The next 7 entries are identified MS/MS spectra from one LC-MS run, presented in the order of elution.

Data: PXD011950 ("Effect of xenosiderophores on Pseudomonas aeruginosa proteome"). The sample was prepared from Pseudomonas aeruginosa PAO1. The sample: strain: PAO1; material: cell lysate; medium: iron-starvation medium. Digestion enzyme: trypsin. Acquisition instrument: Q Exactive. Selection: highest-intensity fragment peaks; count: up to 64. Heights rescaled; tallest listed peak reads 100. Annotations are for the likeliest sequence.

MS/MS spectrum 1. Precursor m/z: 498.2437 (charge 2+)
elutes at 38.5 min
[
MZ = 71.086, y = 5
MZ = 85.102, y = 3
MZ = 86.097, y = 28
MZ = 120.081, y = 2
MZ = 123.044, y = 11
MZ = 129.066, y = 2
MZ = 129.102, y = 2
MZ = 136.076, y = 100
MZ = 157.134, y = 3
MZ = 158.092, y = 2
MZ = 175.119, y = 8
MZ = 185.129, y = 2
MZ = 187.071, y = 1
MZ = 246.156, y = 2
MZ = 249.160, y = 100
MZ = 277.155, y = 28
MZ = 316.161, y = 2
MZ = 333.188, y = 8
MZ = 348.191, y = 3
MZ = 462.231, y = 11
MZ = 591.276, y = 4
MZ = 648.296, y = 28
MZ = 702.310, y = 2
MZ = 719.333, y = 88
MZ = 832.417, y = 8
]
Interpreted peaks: 249.160 -> a2, 136.076 -> immonium Y, 719.333 -> y7, 277.155 -> b2, 648.296 -> y6, 86.097 -> immonium L/I, 462.231 -> y4, 832.417 -> y8, 175.119 -> y1, 333.188 -> y3, 591.276 -> y5, 157.134 -> internal-LA-28, 348.191 -> b3, 129.066 -> internal-AG, 185.129 -> internal-LA, 246.156 -> y2, 158.092 -> y1-17, 702.310 -> y7-17, 316.161 -> y3-17, 187.071 -> internal-GE
Proposed peptide: YLAGEESAR (high)
Mods: none
Matched intensity: 95%
Bond coverage: 8 of 8
Neutral mass: 994.473 Da

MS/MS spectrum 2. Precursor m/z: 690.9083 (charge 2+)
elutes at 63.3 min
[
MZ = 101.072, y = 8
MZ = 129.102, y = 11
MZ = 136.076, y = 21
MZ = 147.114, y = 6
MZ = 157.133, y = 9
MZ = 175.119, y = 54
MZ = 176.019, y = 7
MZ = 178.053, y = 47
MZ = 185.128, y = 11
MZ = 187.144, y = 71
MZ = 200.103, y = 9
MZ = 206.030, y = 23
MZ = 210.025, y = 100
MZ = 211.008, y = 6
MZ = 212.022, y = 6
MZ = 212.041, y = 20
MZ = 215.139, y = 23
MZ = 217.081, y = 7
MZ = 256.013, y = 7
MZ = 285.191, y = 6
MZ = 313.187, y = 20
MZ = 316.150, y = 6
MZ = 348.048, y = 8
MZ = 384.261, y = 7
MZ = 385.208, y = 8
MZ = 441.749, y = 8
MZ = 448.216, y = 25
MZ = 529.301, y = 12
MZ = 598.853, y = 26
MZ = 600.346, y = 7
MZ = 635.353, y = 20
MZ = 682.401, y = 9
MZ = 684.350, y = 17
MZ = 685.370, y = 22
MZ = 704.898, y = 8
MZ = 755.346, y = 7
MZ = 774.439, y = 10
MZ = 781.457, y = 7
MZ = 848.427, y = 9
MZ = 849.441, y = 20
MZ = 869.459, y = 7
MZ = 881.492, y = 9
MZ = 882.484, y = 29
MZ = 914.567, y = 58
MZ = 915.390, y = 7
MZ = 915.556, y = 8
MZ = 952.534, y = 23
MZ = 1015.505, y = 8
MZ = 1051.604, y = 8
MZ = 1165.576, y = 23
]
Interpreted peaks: 175.119 -> y1, 952.534 -> y8-17, 313.187 -> b4, 200.103 -> b3, 682.401 -> prec-17^2+, 101.072 -> a2, 1051.604 -> y9-17, 600.346 -> y5, 285.191 -> a4
Proposed peptide: AGALVVNRPQSLR (fairly high)
Mods: none
Matched intensity: 16%
Bond coverage: 4 of 12
Neutral mass: 1379.802 Da

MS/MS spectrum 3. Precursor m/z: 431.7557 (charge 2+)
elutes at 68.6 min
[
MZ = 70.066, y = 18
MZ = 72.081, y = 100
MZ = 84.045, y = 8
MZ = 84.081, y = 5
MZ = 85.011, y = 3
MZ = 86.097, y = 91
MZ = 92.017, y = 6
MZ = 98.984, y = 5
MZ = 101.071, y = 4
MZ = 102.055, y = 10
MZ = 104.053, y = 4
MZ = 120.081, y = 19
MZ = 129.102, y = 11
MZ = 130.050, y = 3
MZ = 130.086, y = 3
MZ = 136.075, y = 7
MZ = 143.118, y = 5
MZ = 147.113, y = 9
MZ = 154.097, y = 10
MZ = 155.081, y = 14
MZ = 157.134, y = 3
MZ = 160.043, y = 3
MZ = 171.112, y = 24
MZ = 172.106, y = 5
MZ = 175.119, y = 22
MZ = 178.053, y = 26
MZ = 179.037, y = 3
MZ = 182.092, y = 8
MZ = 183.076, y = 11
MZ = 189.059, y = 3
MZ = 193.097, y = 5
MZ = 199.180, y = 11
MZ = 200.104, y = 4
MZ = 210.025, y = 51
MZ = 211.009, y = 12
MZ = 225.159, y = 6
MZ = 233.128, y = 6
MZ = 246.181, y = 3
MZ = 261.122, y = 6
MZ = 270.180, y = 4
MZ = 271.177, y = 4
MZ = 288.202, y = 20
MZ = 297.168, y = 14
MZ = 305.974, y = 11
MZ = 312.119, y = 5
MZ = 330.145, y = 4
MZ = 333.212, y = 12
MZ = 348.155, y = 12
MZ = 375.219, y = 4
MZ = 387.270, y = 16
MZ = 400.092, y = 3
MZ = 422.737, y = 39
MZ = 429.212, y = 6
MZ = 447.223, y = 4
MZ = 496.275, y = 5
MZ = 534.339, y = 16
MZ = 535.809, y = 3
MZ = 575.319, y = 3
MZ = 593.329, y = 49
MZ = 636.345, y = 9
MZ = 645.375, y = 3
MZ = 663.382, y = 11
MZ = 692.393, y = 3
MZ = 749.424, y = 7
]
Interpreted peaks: 72.081 -> immonium V, 86.097 -> immonium L/I, 593.329 -> y5, 171.112 -> b2, 70.066 -> immonium P, 297.168 -> y5^2+, 333.212 -> y3, 348.155 -> internal-PYS, 129.102 -> y1-18, 147.113 -> y1, 749.424 -> y7, 136.075 -> immonium Y, 233.128 -> internal-PY-28, 261.122 -> internal-PY, 84.081 -> immonium K-17, 496.275 -> y4, 143.118 -> a2, 270.180 -> b3, 330.145 -> internal-PYS-18, 447.223 -> internal-VPYS, 246.181 -> y2, 130.086 -> y1-17, 575.319 -> y5-18, 692.393 -> y6
Proposed peptide: LGVPYSVK (high)
Mods: none
Matched intensity: 50%
Bond coverage: 7 of 7
Neutral mass: 861.497 Da

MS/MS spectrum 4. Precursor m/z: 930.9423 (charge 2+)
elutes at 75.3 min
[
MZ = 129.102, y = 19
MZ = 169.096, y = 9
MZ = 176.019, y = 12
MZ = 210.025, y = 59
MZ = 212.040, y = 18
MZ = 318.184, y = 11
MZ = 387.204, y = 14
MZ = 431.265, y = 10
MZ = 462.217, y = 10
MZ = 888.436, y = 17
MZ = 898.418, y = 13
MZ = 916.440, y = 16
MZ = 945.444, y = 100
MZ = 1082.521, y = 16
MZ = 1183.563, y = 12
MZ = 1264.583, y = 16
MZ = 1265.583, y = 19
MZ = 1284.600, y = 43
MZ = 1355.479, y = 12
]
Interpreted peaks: 945.444 -> y9, 1284.600 -> y12, 129.102 -> y1-18, 916.440 -> b8, 1082.521 -> y10, 898.418 -> b8-18, 1183.563 -> y11, 318.184 -> b3, 431.265 -> y4
Proposed peptide: GFIC[+57.0215]VTTHPAGC[+57.0215]EANVK (fairly high)
Mods: carbamidomethylation on C4 and carbamidomethylation on C12
Matched intensity: 56%
Bond coverage: 6 of 16
Neutral mass: 1859.870 Da

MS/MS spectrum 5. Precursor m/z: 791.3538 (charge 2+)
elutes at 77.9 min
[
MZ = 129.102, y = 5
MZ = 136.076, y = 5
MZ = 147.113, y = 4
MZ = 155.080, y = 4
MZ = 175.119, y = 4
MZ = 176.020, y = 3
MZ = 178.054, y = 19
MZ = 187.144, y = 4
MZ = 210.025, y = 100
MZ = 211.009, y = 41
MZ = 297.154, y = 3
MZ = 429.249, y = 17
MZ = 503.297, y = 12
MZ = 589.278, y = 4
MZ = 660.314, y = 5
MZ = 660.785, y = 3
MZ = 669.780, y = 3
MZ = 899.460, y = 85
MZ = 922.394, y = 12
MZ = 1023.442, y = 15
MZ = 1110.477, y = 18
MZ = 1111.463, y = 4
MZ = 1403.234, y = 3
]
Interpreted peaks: 1110.477 -> y10, 429.249 -> y4, 1023.442 -> y9, 922.394 -> b9, 129.102 -> y1-18, 660.314 -> b7, 589.278 -> y5, 147.113 -> y1, 669.780 -> y12^2+, 660.785 -> y12-18^2+
Proposed peptide: VSGPMSTMMAC[+57.0215]PGQK (fairly high)
Mods: carbamidomethylation on C11
Matched intensity: 23%
Bond coverage: 8 of 14
Neutral mass: 1580.693 Da

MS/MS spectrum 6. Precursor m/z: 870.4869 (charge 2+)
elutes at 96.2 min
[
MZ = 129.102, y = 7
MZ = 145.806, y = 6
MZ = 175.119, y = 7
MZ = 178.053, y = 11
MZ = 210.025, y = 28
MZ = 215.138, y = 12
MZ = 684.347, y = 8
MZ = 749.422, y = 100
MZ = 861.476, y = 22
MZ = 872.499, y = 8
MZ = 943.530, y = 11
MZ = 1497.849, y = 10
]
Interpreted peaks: 749.422 -> y14^2+, 861.476 -> prec-18^2+, 215.138 -> a2, 943.530 -> y9, 1497.849 -> y14, 872.499 -> y8, 175.119 -> y1
Proposed peptide: EIPLTDKALQTVAQGR (fairly high)
Mods: none
Matched intensity: 74%
Bond coverage: 4 of 15
Neutral mass: 1738.959 Da

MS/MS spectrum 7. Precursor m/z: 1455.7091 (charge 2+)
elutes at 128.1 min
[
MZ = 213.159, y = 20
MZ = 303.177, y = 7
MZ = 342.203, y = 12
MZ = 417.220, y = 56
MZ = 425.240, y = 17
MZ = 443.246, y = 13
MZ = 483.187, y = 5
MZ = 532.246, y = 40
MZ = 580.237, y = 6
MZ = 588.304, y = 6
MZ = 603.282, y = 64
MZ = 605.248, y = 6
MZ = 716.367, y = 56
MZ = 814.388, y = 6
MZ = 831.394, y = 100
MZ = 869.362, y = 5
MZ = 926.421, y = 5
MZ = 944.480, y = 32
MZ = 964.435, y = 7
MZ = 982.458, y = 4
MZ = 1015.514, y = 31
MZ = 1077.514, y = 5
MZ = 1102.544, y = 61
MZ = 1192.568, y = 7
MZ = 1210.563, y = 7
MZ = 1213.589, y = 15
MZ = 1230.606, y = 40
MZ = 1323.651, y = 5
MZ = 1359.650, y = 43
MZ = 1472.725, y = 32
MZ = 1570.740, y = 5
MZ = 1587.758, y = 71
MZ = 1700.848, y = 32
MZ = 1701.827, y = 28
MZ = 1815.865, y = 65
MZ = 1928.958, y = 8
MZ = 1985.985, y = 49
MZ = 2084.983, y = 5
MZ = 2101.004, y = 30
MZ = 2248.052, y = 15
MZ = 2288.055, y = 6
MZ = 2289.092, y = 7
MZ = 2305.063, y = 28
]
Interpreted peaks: 831.394 -> y7, 1587.758 -> y14, 1815.865 -> y16, 603.282 -> y5, 1102.544 -> y10, 417.220 -> y3, 716.367 -> y6, 1985.985 -> y18, 1359.650 -> y12, 532.246 -> y4, 1230.606 -> y11, 1472.725 -> y13, 944.480 -> y8, 1700.848 -> y15, 1015.514 -> y9, 2101.004 -> y19, 2305.063 -> y21, 213.159 -> b2, 425.240 -> b4-18, 1213.589 -> y11-17, 2248.052 -> y20, 443.246 -> b4, 342.203 -> b3, 1928.958 -> y17, 964.435 -> b9-18, 303.177 -> y2, 1210.563 -> b11, 588.304 -> b5-18, 2288.055 -> y21-17, 1077.514 -> b10-18, 1323.651 -> b12, 1570.740 -> y14-17, 483.187 -> internal-YGFD, 982.458 -> b9
Proposed peptide: LVETYGFDGLDIDLEQSAIDLADNQR (high)
Mods: none
Matched intensity: 93%
Bond coverage: 23 of 25
Neutral mass: 2909.404 Da